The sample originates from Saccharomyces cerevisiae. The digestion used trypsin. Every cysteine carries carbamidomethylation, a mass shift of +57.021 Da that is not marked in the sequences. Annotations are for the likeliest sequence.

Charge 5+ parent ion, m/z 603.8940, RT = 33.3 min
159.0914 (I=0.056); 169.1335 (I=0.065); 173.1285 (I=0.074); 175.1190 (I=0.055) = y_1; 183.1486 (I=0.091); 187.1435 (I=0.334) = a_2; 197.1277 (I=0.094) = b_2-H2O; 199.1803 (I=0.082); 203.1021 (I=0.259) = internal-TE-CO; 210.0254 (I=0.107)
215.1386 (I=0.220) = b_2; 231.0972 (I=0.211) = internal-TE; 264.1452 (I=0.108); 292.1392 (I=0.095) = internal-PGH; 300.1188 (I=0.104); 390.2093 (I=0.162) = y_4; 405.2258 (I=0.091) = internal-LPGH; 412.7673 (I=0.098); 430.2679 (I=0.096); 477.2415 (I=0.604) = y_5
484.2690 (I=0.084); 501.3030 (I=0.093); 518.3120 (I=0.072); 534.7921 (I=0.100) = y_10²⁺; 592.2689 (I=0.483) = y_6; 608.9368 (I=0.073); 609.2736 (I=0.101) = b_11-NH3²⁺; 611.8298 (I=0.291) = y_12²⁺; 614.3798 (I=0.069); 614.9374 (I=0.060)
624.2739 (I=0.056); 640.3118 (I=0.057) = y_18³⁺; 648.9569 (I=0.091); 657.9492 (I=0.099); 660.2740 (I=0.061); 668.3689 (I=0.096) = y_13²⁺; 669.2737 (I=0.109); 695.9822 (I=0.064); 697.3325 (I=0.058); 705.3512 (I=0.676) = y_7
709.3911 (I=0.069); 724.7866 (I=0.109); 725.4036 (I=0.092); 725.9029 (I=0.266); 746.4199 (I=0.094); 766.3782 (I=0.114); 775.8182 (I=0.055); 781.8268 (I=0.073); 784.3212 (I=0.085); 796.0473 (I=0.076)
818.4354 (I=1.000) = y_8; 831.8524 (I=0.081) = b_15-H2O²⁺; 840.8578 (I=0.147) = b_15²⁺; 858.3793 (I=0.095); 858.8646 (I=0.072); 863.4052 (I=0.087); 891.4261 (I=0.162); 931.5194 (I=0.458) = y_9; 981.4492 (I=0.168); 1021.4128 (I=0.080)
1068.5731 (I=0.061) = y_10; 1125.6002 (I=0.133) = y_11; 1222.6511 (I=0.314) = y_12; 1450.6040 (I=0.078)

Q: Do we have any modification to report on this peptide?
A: No, none to report.

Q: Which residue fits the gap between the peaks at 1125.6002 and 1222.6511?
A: They sit 97.0509 apart, and that matches proline (P) (residue mass 97.0528).

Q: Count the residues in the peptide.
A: Residue count: 28.

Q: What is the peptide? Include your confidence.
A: LTESTVNHTNHSDDELPGHLLLDSGASR, probability 99%